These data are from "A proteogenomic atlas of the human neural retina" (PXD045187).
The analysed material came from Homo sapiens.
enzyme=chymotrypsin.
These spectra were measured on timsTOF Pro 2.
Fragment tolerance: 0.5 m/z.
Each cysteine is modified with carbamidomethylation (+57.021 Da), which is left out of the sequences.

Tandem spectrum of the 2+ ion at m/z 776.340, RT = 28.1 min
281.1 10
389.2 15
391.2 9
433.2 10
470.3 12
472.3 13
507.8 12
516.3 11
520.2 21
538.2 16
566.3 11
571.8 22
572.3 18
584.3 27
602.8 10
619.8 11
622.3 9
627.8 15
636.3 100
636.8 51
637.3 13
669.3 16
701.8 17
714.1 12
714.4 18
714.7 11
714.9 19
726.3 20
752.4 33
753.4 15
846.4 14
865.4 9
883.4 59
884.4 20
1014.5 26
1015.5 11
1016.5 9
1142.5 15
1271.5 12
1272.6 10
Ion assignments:
281.1	y2
538.2	y4
669.3	y5
619.8	y10(2+)
470.3	b4
584.3	b5
752.4	b7
883.4	b8
1014.5	b9
507.8	b9(2+)
1142.5	b10
571.8	b10(2+)
1271.5	b11
636.3	b11(2+)
701.8	b12(2+)
520.2	y4-H2O
566.3	b5-H2O
865.4	b8-H2O
753.4	b7+i
884.4	b8+i
1015.5	b9+i
1272.6	b11+i
Top candidate: ELARNPAMMQEMM - fair, 75% or EIARNPAMMQEMM - speculative, 25%